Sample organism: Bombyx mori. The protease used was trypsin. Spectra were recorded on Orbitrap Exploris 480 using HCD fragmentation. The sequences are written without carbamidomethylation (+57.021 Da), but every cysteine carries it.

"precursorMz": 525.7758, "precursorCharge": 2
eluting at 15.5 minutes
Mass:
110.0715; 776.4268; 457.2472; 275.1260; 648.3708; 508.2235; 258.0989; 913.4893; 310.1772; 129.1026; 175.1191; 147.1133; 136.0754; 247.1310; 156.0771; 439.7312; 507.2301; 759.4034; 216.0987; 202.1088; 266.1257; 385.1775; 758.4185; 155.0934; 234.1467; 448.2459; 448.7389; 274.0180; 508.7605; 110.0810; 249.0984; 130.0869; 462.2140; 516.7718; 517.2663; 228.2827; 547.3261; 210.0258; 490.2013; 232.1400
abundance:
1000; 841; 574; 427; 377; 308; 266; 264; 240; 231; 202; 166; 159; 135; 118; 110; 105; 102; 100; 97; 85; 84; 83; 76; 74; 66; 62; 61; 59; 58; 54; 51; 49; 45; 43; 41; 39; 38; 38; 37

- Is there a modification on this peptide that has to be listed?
  No, none.

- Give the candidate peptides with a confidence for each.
  HHQTTLGTR (0.99)

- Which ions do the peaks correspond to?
  110.0715: H immonium
175.1191: y1+
247.1310: a2+
266.1257: int(HQ)
275.1260: b2+
385.1775: b3-H2O+
448.2459: y8-H2O++
448.7389: y8-NH3++
457.2472: y8++
516.7718: precursor-H2O++
517.2663: precursor-NH3++
547.3261: y5+
648.3708: y6+
758.4185: y7-H2O+
759.4034: y7-NH3+
776.4268: y7+
913.4893: y8+